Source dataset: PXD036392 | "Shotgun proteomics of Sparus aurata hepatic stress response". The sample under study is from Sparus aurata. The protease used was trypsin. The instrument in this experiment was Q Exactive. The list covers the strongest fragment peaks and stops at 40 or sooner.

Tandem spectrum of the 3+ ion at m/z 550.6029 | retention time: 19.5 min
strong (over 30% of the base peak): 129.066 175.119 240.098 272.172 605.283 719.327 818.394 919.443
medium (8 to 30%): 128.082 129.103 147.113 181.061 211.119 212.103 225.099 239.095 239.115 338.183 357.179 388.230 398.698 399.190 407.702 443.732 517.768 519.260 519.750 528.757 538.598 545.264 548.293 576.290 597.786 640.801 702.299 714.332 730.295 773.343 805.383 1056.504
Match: QQLSHHTVNGC[+57.0215]NVR (confidence 99%)
Calculated mass: 1648.7852 Da
Precursor mass error: +1.0 ppm
Backbone bonds with an ion: 8 of 13
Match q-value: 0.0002
Neutral mass: 1648.787 Da
Order taken from the database: Q1-L3, S4-H5, G10-C11, N12-V13
Identified fragments: [(719.327, "y6"), (919.443, "y8"), (818.394, "y7"), (240.098, "b2-NH3"), (605.283, "y5"), (175.119, "y1"), (576.290, "b5-H2O"), (239.115, "b2-H2O"), (528.757, "y9++"), (519.750, "y9-H2O++"), (1056.504, "y9"), (388.230, "y3"), (714.332, "b6-NH3"), (225.099, "int(SH)"), (338.183, "int(LSH)"), (702.299, "y6-NH3"), (357.179, "b6-H2O++"), (407.702, "b7-H2O++"), (640.801, "y11++")]